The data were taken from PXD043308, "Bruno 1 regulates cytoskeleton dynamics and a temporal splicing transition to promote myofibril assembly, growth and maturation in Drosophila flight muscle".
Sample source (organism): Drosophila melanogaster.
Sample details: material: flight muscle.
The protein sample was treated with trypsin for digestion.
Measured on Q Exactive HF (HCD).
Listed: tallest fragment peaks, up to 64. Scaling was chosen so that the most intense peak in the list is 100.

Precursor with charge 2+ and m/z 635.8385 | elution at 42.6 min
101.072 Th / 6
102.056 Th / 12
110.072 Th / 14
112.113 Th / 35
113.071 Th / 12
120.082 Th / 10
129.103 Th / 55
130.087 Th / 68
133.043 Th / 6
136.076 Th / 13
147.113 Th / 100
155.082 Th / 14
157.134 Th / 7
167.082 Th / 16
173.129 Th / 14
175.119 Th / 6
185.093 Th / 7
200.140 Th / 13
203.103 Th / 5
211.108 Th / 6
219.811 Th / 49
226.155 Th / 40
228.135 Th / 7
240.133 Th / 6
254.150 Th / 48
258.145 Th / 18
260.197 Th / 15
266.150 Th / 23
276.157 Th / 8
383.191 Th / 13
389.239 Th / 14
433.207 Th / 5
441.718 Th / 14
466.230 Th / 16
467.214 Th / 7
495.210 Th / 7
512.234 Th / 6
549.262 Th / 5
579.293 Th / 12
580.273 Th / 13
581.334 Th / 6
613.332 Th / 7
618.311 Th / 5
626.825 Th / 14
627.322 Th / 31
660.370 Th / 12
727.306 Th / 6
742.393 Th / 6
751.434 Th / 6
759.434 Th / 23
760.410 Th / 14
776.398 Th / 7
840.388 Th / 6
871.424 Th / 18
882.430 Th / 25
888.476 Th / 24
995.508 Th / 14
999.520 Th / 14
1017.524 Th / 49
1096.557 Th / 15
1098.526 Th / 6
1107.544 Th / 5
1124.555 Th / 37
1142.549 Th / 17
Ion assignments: 102.06 -> imm. E; 112.11 -> a1+; 129.10 -> y1-H2O+; 130.09 -> y1-NH3+; 147.11 -> y1+; 226.16 -> a2+; 254.15 -> b2+; 258.15 -> y2-H2O+; 276.16 -> y2+; 383.19 -> b3+; 389.24 -> y3+; 433.21 -> b7-NH3++; 441.72 -> b7++; 495.21 -> b4-NH3+; 512.23 -> b4+; 626.83 -> prec-H2O++; 627.32 -> prec-NH3++; 660.37 -> y5+; 759.43 -> y6+; 882.43 -> b7+; 888.48 -> y7+; 995.51 -> b8+; 1017.52 -> y8+; 1096.56 -> a9+; 1124.56 -> b9+
Interpretation: [Delta:H(2)C(2)]-LNEEVRDLEK (45%); alternatively another sequence or form (55%)